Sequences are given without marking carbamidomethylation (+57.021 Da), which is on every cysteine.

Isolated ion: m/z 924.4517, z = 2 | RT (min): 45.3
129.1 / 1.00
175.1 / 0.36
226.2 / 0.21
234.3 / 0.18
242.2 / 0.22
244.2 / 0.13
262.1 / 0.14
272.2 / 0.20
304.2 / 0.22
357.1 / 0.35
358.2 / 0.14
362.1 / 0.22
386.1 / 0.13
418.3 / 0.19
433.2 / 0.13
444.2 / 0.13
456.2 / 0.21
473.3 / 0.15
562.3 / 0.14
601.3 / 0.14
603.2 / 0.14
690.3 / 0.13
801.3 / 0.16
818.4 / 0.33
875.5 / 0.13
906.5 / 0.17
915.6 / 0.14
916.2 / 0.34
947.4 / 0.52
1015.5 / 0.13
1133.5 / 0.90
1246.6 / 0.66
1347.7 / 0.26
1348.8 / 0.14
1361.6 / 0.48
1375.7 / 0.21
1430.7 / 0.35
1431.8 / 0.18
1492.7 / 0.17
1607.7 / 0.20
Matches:
* NFRPQCLVMTGAPNSR, 0.99
Modified residues: only the fixed ones
Chemical formula: C77H126N26O23S2
Theoretical neutral mass: 1846.8931 Da
Precursor mass error: -2.3 ppm
Backbone bonds with an ion: 6 of 15
Protein match: Solute carrier family 12 member 2 (SLC12A2, P55011)
Location: 786-801
Measured neutral mass: 1846.889 Da
Fragment assignments:
y1	175.1
y4	473.3
y6	601.3
y11^2	603.2
y13	1430.7
b3	418.3
b8	1015.5
b12	1375.7
y4-NH3	456.2
a2	234.3
y2-H2O or b2-H2O	244.2
b2 or y2	262.1
parent-H2O^2	915.6
y13 iso1	1431.8

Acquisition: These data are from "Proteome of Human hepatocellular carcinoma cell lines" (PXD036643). organism=Homo sapiens. Conditions of this sample: run type: fraction series; strain: HCCLM3; material: cultured cells; health: hepatocellular carcinoma; medium: DMEM with 10% fetal bovine serum; extract: whole-cell lysate tryptic peptides, high-pH reversed-phase fractionated; fraction: 1. The protease here was trypsin. Setup: Q Exactive HF, HCD. Low-resolution MS/MS; allow 0.5 m/z on fragment masses.